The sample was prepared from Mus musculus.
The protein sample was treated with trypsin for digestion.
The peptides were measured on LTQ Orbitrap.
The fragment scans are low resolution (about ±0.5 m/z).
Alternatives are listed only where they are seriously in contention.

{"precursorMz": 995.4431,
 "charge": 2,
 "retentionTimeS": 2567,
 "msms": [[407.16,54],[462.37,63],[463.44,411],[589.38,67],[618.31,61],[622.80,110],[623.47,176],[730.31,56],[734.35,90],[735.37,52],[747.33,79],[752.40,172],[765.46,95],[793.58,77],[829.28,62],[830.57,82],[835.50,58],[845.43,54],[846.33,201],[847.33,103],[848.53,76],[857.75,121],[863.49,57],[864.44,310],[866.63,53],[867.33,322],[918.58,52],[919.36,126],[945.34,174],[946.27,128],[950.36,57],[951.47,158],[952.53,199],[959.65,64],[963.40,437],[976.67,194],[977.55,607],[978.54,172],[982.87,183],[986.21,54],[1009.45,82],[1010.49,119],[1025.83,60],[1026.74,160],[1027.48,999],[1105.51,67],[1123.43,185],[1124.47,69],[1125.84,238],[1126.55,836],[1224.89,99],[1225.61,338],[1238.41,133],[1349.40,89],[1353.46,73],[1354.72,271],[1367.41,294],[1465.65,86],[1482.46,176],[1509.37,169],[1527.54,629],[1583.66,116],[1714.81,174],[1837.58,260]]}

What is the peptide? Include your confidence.
1. FQMTQEVVC[Carbamidomethyl]DEC[Carbamidomethyl]PNVK[Label:13C(6)]	almost certain

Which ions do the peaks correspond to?
1027.48 = y8; 1126.55 = y9; 1527.54 = b12; 963.40 = b8; 463.44 = y4; 1225.61 = y10; 867.33 = y7; 864.44 = b7; 1367.41 = b11; 1354.72 = y11; 1837.58 = b15; 846.33 = b7-H2O; 1123.43 = b9; 1482.46 = y12; 623.47 = y5; 945.34 = b8-H2O; 1714.81 = y14; 752.40 = y6; 1238.41 = b10; 946.27 = b8-H2O isotope; 1010.49 = y8-NH3; 1583.66 = y13; 765.46 = b6; 734.35 = y6-H2O; 1349.40 = b11-H2O; 1465.65 = y12-NH3; 1009.45 = y8-H2O; 747.33 = b6-H2O; 1124.47 = b9 isotope; 1105.51 = b9-H2O; 618.31 = b5-H2O; 407.16 = b3

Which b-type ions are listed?
b3, b6, b7, b8, b9, b10, b11, b12 and b15.

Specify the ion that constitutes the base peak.
Assignment for m/z 1027.48: y8, i.e. the last 8 residues (CDECPNVK), charge 1+.